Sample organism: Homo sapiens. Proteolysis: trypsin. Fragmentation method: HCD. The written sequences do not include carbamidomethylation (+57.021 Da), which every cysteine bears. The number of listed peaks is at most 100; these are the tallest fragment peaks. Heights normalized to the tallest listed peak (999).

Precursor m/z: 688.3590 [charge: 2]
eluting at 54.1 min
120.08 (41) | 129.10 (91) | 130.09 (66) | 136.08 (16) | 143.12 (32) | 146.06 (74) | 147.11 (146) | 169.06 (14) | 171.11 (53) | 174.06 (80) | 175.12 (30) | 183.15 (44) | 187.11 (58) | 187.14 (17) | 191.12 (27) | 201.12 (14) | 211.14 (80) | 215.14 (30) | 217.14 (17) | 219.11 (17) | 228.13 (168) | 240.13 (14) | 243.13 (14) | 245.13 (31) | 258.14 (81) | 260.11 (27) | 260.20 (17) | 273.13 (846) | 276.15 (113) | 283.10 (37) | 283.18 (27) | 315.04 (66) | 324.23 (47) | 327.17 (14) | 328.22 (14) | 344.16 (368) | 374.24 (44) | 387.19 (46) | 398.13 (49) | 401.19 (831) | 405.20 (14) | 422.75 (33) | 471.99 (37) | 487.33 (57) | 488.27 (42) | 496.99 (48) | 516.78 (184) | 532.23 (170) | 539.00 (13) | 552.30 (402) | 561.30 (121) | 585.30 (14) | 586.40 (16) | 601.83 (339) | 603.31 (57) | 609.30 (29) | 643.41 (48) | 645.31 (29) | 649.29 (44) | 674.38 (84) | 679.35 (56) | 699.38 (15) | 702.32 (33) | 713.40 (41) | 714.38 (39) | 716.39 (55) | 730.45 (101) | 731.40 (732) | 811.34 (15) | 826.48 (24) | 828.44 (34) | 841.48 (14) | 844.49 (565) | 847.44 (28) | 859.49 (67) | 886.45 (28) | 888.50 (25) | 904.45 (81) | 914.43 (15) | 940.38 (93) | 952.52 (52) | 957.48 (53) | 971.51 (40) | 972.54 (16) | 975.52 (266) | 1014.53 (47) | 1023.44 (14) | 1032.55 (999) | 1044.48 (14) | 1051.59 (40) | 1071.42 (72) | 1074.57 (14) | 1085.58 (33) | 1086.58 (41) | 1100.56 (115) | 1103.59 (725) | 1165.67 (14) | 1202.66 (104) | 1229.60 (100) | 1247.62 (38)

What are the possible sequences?
[+42.0106]-MVAGMLGLREEK
Probability: 99%
Alternatives: -

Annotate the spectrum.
[(147.11, "y1"), (276.15, "y2"), (405.20, "y3"), (561.30, "y4"), (674.38, "y5"), (731.40, "y6"), (844.49, "y7"), (422.75, "y7 2+"), (975.52, "y8"), (488.27, "y8 2+"), (1032.55, "y9"), (516.78, "y9 2+"), (1103.59, "y10"), (552.30, "y10 2+"), (1202.66, "y11"), (601.83, "y11 2+"), (174.06, "b1"), (273.13, "b2"), (344.16, "b3"), (401.19, "b4"), (532.23, "b5"), (645.31, "b6"), (971.51, "b9"), (1100.56, "b10"), (1229.60, "b11"), (129.10, "y1-H2O"), (130.09, "y1-NH3"), (258.14, "y2-H2O"), (387.19, "y3-H2O"), (713.40, "y6-H2O"), (714.38, "y6-NH3"), (826.48, "y7-H2O"), (1085.58, "y10-H2O"), (146.06, "a1"), (245.13, "a2"), (679.35, "precursor-H2O 2+"), (143.12, "int VA-CO"), (171.11, "int VA"), (228.13, "int VAG"), (260.11, "int AGM")]